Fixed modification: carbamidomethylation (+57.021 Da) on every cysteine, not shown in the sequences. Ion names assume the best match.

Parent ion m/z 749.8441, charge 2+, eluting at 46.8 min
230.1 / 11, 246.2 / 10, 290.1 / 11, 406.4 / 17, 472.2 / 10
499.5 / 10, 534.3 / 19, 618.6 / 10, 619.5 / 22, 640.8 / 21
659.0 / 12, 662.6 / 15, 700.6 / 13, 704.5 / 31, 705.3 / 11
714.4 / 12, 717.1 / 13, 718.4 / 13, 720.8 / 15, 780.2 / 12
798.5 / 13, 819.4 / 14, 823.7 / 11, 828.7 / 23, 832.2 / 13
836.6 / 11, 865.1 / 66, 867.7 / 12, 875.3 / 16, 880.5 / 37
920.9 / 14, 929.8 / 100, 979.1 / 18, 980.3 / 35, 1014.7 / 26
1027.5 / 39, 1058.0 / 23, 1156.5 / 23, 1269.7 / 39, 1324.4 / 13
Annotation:
y2 +AR 246.2
y3 +C 406.4
y4 +Q 534.3
y5 +Q 662.6
y7 +MS 880.5
y8 +F 1027.5
y9 +E 1156.5
y10 +L 1269.7
b2 +TQ 230.1
b4 +LE 472.2
b5 +F 619.5
b11 1324.4
b7-18 819.4
Rank 1: TQLEFMSQQCAR
P(correct): 90%
Mods: only the fixed ones
Precursor mass error: +2.1 ppm
Intensity explained: 32%
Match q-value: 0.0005
Species: Homo sapiens
Measured neutral mass: 1497.674 Da

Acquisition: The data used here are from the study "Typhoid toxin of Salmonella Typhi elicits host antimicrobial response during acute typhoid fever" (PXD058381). Organism of origin: Homo sapiens. Conditions of this sample: material: blood plasma, immunodepleted of 14 abundant proteins. The proteins underwent trypsin digestion. Mass spectrometer LTQ Orbitrap Elite, fragmentation CID. Fragment m/z values are accurate only to about 0.5.